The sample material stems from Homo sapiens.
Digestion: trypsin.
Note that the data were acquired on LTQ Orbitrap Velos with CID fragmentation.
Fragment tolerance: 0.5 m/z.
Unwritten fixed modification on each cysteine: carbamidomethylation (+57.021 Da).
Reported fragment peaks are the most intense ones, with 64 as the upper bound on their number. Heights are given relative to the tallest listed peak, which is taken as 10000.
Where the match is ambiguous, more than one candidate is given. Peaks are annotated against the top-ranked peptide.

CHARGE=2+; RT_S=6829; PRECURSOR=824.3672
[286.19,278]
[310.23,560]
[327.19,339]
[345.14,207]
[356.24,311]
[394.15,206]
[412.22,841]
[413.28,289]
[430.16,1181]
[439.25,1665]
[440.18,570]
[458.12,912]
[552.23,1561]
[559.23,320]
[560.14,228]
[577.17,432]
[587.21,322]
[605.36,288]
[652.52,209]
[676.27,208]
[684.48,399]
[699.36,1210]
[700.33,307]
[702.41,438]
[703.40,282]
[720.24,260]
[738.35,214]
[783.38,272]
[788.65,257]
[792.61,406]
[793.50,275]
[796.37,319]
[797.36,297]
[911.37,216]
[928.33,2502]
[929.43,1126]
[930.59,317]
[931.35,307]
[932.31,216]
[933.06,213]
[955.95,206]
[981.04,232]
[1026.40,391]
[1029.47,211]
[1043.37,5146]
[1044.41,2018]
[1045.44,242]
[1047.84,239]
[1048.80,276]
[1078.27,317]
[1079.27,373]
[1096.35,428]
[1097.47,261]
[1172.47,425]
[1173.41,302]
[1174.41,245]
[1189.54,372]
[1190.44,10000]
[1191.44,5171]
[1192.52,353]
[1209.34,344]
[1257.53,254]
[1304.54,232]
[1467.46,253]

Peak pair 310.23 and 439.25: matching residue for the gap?
Taking the difference yields 129.02, in agreement with glutamate (E), residue mass 129.04.

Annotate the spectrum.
{"y2 +ER(+6)": 310.23, "y3 +E": 439.25, "y4 +I": 552.23, "y5 +F": 699.36, "y7 +DN": 928.33, "y8 +D": 1043.37, "y9 +F": 1190.44, "y12 2+ +DGI": 738.35, "b4": 345.14, "b5 +I": 458.12, "b7 +FD": 720.24, "b10 +DNF": 1096.35, "b11 +I": 1209.34, "b13 +EE": 1467.46, "y6-NH3": 796.37, "y7-NH3": 911.37, "y8-NH3": 1026.40, "y9-H2O": 1172.47, "b6-H2O": 587.21, "b10-H2O": 1078.27, "b10-NH3": 1079.27, "a5": 430.16, "a6": 577.17, "y5 13C": 700.33, "y7 13C": 929.43, "y8 13C": 1044.41, "b10 13C": 1097.47, "y9 13C": 1191.44}

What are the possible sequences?
GDDGIFDDNFIEER(+6)
ID confidence: 99%
Not ruled out: none found

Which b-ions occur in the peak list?
b4, b5, b7, b10, b11 and b13.

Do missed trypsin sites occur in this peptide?
No missed cleavages.

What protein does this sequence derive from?
Sorting nexin-3 (SNX3, O60493), residues 105 to 118.